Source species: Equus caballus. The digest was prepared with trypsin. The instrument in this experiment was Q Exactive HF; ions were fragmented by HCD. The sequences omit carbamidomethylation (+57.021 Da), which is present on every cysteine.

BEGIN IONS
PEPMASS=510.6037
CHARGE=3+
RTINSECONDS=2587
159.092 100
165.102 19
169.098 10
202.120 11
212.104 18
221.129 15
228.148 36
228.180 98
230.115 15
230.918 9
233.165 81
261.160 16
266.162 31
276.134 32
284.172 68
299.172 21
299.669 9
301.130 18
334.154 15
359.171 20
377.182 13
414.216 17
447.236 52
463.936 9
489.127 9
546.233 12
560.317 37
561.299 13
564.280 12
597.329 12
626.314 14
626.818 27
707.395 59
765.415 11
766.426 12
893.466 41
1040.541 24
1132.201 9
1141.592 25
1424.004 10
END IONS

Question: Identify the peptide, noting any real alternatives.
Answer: {"LFQTFWFLYHK": "99%"}

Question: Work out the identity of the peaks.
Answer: y2 at 284.172, y3 at 447.236, y4 at 560.317, y5 at 707.395, y6 at 893.466, y7 at 1040.541, y8 at 1141.592, b2 at 261.160, y2-H2O at 266.162, y9-H2O++ at 626.314, y9-NH3++ at 626.818, a2 at 233.165, int QT-CO at 202.120, int QT-H2O at 212.104, int QT at 230.115, int FQ at 276.134, int YH at 301.130, int FW at 334.154, int FQT-H2O at 359.171, int FQT at 377.182, int LYH at 414.216, W immonium at 159.092

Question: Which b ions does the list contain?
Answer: b2.

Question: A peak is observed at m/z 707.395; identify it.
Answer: m/z 707.395 = y5; the last 5 residues (FLYHK), charge 1+.

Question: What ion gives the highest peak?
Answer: Peak at m/z 159.092, assigned W immonium: the immonium ion of tryptophan.

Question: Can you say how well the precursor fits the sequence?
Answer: A theoretical m/z of 510.6028 puts the error at +1.7 ppm.